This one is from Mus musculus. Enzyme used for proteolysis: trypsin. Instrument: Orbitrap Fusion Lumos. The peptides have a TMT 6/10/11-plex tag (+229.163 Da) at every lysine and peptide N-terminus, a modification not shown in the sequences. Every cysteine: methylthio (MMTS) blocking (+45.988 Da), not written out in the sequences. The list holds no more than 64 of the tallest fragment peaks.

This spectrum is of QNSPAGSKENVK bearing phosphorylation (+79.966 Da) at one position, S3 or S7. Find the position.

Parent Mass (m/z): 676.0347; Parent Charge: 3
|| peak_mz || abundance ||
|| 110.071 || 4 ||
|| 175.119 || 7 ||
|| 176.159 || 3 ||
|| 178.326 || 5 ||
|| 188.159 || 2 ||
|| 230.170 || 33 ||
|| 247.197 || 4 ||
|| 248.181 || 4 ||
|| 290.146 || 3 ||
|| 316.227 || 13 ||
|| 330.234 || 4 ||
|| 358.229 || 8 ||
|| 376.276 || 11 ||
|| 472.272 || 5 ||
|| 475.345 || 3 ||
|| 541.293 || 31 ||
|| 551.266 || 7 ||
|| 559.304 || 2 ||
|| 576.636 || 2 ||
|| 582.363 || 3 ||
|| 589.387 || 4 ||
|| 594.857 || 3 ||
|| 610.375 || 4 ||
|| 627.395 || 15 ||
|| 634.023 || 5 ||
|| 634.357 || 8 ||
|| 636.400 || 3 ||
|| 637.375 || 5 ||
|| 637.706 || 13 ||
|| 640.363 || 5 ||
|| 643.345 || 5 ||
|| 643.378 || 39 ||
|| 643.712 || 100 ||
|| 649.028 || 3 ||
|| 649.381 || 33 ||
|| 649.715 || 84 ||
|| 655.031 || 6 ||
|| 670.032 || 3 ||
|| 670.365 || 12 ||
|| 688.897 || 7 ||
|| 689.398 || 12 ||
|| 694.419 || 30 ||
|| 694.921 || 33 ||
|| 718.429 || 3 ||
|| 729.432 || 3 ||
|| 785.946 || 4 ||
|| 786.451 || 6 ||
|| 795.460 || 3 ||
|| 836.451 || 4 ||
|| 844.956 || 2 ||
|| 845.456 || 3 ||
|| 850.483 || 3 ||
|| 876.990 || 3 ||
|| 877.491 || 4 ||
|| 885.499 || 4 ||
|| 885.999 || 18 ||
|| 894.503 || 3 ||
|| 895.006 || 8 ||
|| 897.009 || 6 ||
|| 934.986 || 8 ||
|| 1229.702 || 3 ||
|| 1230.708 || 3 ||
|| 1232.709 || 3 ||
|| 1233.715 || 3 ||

A fit to y_7(2+) at 610.375 and y_9(2+) at 694.419 is obtained with S3 and not with S7. The modified site is S3, giving QNS(+79.97)PAGSKENVK.

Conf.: very high, 99%
Fragment assignments: 643.38 precursor-H3PO4(3+) | 230.17 whole tag | 694.92 y_9(2+) 13C | 541.29 b_3-H3PO4 | 694.42 y_9(2+) | 670.37 precursor-NH3(3+) | 376.28 y_1 | 358.23 b_1 | 786.45 y_11-H3PO4(2+) 13C | 637.38 y_8-NH3(2+) | 472.27 b_2 | 785.95 y_11-H3PO4(2+) | 330.23 a_1 | 610.38 y_7(2+) | 589.39 y_3 | 670.03 precursor-H2O(3+) | 718.43 y_4 | 475.35 y_2